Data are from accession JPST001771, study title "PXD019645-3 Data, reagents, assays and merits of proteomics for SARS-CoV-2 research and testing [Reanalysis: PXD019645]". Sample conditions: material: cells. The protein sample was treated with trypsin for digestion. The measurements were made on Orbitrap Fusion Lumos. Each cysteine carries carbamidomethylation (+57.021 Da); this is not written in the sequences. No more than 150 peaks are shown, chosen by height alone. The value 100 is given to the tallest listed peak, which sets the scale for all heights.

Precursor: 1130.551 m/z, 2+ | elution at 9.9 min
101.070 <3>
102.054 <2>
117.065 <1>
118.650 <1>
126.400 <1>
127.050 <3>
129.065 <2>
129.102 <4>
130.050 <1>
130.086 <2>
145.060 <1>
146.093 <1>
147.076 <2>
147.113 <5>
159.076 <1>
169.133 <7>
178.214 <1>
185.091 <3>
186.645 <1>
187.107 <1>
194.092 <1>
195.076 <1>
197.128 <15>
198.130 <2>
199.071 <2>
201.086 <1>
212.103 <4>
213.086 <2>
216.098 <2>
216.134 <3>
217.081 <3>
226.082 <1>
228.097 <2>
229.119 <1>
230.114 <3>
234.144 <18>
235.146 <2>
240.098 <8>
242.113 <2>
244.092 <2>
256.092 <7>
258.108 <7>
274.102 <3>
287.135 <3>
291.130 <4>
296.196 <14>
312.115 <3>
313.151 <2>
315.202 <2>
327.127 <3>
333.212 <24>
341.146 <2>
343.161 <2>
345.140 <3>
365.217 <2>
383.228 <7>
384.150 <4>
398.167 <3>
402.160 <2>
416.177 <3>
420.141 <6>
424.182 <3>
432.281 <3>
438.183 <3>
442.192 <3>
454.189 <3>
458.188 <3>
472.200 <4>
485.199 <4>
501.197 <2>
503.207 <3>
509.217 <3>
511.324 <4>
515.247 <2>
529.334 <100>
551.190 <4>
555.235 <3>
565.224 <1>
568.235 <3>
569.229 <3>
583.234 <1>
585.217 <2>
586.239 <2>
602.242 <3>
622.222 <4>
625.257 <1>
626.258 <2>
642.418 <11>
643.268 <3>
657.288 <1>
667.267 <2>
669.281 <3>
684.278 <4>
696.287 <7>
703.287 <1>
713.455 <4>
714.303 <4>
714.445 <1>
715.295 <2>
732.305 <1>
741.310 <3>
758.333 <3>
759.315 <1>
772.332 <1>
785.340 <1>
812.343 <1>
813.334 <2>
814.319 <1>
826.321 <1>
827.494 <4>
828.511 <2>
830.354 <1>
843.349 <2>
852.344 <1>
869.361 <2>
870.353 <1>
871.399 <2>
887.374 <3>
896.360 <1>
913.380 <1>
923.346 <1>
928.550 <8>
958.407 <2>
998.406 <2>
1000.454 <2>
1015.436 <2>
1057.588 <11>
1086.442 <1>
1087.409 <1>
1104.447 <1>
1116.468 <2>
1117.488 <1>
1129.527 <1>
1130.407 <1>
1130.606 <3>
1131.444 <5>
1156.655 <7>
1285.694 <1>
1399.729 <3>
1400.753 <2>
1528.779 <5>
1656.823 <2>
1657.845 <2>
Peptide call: GSEQTTGAENEVETNALPVVSK (confident, 99%)
Calculated mass: 2259.0866 Da
Matched intensity: 70%
Precursor neutral mass: 2259.087 Da
Order not shown by the fragments: G1-S2, G7-A8
Peak labels:
147.113  y1 +K
234.144  y2 +S
333.212  y3 +V
432.281  y4 +V
529.334  y5 +P
642.418  y6 +L
713.455  y7 +A
827.494  y8 +N
928.550  y9 +T
1057.588  y10 +E
1156.655  y11 +V
1285.694  y12 +E
1399.729  y13 +N
1528.779  y14 +E
1656.823  y16 +GA
145.060  b2 +GS
274.102  b3 +E
402.160  b4 +Q
503.207  b5 +T
732.305  b8 +TGA
1104.447  b11 +ENE
129.102  y1-H2O
130.086  y1-NH3
216.134  y2-H2O
315.202  y3-H2O
511.324  y5-H2O
127.050  b2-H2O
256.092  b3-H2O
384.150  b4-H2O
485.199  b5-H2O
586.239  b6-H2O
643.268  b7-H2O
714.303  b8-H2O
715.295  b8-NH3
843.349  b9-H2O
1086.442  b11-H2O
1087.409  b11-NH3
117.065  a2
129.065  int GA
159.076  int TG
169.133  int PV-CO
187.107  int VS
197.128  int PV
199.071  int SE-H2O
201.086  int AE
212.103  int QT-H2O
216.098  int TN
217.081  int SE
226.082  int EN-H2O
229.119  int EV
230.114  int QT
240.098  int EQ-H2O
244.092  int EN
258.108  int EQ
287.135  int TNA
296.196  int PVV
327.127  int SEQ-H2O
343.161  int NEV
345.140  int SEQ
383.228  int PVVS
416.177  int ETNA
472.200  int ENEV
101.070  imm(Q)
102.054  imm(E)
198.130  int PV iso1
235.146  y2 iso1